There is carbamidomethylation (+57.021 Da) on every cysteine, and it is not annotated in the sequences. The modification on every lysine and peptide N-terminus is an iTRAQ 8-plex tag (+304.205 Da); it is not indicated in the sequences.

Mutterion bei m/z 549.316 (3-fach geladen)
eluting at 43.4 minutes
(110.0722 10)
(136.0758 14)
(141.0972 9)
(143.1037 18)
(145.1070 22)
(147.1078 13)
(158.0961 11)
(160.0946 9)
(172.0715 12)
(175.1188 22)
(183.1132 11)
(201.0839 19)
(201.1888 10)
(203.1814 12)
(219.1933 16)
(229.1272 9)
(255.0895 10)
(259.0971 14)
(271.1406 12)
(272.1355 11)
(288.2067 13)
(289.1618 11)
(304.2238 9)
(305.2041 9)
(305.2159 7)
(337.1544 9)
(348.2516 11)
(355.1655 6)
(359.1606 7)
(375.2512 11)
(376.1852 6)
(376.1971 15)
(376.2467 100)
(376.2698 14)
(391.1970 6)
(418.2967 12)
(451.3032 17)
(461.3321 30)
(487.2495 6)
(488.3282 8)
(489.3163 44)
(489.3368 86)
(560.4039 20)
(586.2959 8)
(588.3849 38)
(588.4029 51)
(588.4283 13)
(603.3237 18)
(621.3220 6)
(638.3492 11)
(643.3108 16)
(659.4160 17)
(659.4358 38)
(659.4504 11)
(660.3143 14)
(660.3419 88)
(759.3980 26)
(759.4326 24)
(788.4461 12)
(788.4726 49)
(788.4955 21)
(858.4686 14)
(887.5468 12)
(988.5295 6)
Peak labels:
| m/z | ion |
|---|---|
| 175.1188 | y1 +R |
| 289.1618 | y2 +N |
| 376.1971 | y3 +S |
| 603.3237 | y5 +NL |
| 660.3419 | y6 +G |
| 759.3980 | y7 +V |
| 858.4686 | y8 +V |
| 376.2467 | b1 +A |
| 489.3368 | b2 +L |
| 588.4029 | b3 +V |
| 659.4358 | b4 +A |
| 788.4726 | b5 +E |
| 887.5468 | b6 +V |
| 272.1355 | y2-NH3 |
| 359.1606 | y3-NH3 |
| 586.2959 | y5-NH3 |
| 643.3108 | y6-NH3 |
| 348.2516 | a1 |
| 461.3321 | a2 |
| 560.4039 | a3 |
| 172.0715 | internal GN |
| 271.1406 | internal VGN |
Sequence: ALVAEVVGNLSNR [0.99]
Precursor neutral mass: 1644.926 Da

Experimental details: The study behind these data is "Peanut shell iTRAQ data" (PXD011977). The sample was obtained from Arachis hypogaea. Digestion was done with trypsin. Instrument for these spectra: TripleTOF 5600.